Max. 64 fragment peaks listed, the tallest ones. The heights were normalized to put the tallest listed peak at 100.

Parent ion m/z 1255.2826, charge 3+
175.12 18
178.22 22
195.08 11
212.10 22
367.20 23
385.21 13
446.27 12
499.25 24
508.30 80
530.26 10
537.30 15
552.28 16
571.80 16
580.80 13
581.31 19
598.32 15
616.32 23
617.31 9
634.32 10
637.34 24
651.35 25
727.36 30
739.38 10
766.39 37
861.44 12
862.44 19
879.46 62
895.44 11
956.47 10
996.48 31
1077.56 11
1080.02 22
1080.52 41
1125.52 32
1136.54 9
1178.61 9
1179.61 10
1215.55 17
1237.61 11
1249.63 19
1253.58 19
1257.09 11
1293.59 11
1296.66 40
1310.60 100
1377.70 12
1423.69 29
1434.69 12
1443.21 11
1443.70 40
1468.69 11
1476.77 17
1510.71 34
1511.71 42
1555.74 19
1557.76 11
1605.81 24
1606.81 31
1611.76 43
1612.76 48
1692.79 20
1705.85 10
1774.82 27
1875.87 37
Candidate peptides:
  NPSGPVVDLPTTAQVEPSVTYTSLGQETEEEPHVR (0.98)
Share of listed intensity explained: 70%; Bond coverage: 23 of 34; Protein's organism: Homo sapiens
Fragment assignments: 1310.60 -> y11 | 508.30 -> y4 | 879.46 -> b9 | 1612.76 -> y14 iso1 | 1611.76 -> y14 | 1511.71 -> y13 iso1 | 1080.52 -> y19^2 iso1 | 1875.87 -> y16 | 1510.71 -> y13 | 1125.52 -> y9 | 1606.81 -> b16 iso1 | 996.48 -> y8 | 1423.69 -> y12 | 1774.82 -> y15 | 651.35 -> b7 | 637.34 -> y5 | 1605.81 -> b16 | 499.25 -> int(PTTAQ) | 212.10 -> b2 | 1080.02 -> y19^2 | 1249.63 -> b13 | 1253.58 -> y10 | 862.44 -> b9-17 | 175.12 -> y1 | 1476.77 -> b15 | 552.28 -> b6 | 598.32 -> int(PTTAQV) | 385.21 -> int(PSVT) | 1434.69 -> y26-17^2 | 1377.70 -> b14 | 861.44 -> b9-18 | 1077.56 -> b11 | 1293.59 -> y11-17 | 895.44 -> y7 | 1443.21 -> y26^2 | 195.08 -> b2-17 | 634.32 -> b7-17 | 1179.61 -> b12 iso1 | 1178.61 -> b12

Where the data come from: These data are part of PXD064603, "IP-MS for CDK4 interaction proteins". The sample originates from Homo sapiens. Sample conditions: strain: HEK-293T; material: cells; genotype: Flag-CDK4 overexpression; treatment: anti-Flag immunoprecipitation; time: 48 h after transfection; extract: Flag M2-agarose pull-down, SDS-PAGE. Digestion protease: trypsin. Which instrument and fragmentation? Orbitrap Fusion Lumos and HCD.